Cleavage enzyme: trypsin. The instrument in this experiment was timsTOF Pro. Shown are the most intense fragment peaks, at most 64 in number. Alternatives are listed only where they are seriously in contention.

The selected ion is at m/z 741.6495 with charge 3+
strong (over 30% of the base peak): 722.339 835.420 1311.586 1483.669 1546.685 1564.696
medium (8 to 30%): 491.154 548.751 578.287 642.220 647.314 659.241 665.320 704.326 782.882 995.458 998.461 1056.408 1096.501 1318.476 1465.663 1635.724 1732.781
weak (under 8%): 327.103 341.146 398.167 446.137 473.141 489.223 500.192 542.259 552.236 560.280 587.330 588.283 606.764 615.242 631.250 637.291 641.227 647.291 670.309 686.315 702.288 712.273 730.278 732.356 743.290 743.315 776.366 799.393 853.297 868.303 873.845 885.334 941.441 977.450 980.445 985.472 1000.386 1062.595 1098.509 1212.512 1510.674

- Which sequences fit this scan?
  {"TC(+57.02)DNPAPEGGGATC(+57.02)LGSSSQTR": "high, 99%"}

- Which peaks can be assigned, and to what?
  - internal-PEGG, 341.146
- internal-DNPA, 398.167
- b4-H2O+, 473.141
- y9-H2O++, 489.223
- b4+, 491.154
- y10++, 548.751
- y5-H2O+, 560.280
- y5+, 578.287
- a6+, 631.250
- b6-H2O+, 641.227
- b6-NH3+, 642.220
- y6-H2O+, 647.314
- b6+, 659.241
- y6+, 665.320
- y7-H2O+, 704.326
- y7+, 722.339
- y8+, 835.420
- b8-NH3+, 868.303
- b8+, 885.334
- y9-H2O+, 977.450
- y9+, 995.458
- b11+, 1056.408
- y10+, 1096.501
- y16-H2O+, 1546.685
- y16+, 1564.696
- y17+, 1635.724
- y18+, 1732.781

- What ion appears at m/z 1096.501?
  m/z 1096.501, ion y10+, the last 10 residues (TCLGSSSQTR), charge 1+.

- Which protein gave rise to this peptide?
  Complement C8 alpha chain (c8a, A0A8D0AGL3, Sander lucioperca), residues 576 to 597.